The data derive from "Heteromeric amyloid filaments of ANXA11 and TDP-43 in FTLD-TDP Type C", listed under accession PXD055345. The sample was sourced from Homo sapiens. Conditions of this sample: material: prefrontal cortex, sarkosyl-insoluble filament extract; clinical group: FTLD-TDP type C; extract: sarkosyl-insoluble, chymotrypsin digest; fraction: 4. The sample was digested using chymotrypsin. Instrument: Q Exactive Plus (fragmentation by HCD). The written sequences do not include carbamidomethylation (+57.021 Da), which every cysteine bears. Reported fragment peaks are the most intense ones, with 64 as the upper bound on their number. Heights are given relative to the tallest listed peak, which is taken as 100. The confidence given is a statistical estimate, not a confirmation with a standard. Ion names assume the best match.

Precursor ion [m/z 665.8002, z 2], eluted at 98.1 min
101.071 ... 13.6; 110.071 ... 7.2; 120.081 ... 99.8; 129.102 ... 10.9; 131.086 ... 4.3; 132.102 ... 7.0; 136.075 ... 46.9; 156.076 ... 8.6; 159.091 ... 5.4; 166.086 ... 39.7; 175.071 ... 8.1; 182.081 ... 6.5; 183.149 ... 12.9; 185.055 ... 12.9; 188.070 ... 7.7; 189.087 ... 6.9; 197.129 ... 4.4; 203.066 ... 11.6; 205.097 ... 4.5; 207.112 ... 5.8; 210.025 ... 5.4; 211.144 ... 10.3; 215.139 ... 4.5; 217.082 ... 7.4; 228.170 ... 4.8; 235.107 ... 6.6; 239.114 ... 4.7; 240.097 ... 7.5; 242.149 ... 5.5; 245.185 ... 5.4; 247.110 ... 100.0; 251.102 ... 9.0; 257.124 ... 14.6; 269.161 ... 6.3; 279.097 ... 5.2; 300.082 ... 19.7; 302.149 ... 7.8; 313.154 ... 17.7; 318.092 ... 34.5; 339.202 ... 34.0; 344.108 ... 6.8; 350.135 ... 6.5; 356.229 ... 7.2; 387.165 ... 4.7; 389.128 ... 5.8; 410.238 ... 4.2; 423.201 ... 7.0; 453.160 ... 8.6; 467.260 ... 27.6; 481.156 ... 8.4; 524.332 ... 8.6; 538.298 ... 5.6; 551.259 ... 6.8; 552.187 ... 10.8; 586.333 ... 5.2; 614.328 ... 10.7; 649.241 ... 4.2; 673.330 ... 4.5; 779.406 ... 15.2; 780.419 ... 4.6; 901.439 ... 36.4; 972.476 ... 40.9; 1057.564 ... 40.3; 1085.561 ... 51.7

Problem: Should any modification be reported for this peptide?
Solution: No, none to report.

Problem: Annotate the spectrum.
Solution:
immonium Q 101.071
immonium F 120.081
immonium Y 136.075
y1 166.086
a2 175.071
b2-H2O 185.055
b2 203.066
b3-H2O 300.082
y2 313.154
b3 318.092
internal PLQ 339.202
internal DYA 350.135
internal APLQ 410.238
y3-H2O 423.201
a4 453.160
internal PLQQ 467.260
b4 481.156
y4-H2O 551.259
b5 552.187
internal PLQQF 614.328
b6 649.241
y6 779.406

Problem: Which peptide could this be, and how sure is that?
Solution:
#1 DSDYAPLQQFF	high

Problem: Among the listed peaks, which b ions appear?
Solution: b2, b3, b4, b5 and b6.

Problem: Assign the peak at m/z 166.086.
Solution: m/z 166.086 is assigned as y1, that is, the last residue (F), charge 1+.

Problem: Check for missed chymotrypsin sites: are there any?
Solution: 3, located after Y4, L7 and F10.

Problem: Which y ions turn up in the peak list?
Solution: y1, y2 and y6.